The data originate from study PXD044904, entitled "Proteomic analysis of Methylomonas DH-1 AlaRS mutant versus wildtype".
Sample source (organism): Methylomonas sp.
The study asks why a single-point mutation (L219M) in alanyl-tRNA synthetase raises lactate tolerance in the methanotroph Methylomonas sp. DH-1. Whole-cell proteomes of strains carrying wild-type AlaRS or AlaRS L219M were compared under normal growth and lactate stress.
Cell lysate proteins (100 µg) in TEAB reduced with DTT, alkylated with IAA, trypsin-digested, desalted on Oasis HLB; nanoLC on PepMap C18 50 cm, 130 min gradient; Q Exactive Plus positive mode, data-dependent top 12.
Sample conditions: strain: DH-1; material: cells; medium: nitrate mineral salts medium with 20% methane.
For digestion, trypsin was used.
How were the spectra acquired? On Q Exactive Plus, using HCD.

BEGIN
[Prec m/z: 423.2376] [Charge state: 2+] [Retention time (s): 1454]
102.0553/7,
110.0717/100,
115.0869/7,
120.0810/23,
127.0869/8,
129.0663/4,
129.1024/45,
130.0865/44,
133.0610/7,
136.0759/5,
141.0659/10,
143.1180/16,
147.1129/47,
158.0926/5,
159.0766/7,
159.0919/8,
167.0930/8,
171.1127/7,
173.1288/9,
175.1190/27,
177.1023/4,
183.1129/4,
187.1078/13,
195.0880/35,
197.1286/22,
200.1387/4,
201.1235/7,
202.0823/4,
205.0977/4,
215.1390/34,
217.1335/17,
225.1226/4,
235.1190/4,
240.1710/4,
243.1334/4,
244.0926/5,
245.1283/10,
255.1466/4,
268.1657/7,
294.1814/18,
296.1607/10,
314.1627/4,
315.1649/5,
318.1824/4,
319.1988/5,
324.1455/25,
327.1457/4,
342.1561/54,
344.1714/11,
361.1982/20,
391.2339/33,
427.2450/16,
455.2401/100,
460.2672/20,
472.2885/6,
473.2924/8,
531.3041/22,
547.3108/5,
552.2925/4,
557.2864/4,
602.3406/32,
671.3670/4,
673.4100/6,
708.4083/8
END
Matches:
- HGFLPFK (confidence 99%)
Mods: none; Molecular formula: C43H60N10O8; Mass error: +1.3 ppm; Matched intensity: 60%; Bonds covered: 6 of 6; Residues whose order the peaks leave open: none
Assigned peaks: [(110.0717, "Imm-H"), (120.0810, "Imm-F"), (129.1024, "y1-H2O"), (130.0865, "y1-NH3"), (147.1129, "y1"), (167.0930, "a2"), (177.1023, "internal-GF-CO"), (195.0880, "b2"), (205.0977, "internal-GF"), (217.1335, "internal-PF-CO"), (245.1283, "internal-PF"), (294.1814, "y2"), (314.1627, "a3"), (318.1824, "internal-GFL"), (324.1455, "b3-H2O"), (342.1561, "b3"), (391.2339, "y3"), (427.2450, "a4"), (455.2401, "b4"), (552.2925, "b5"), (708.4083, "y6")]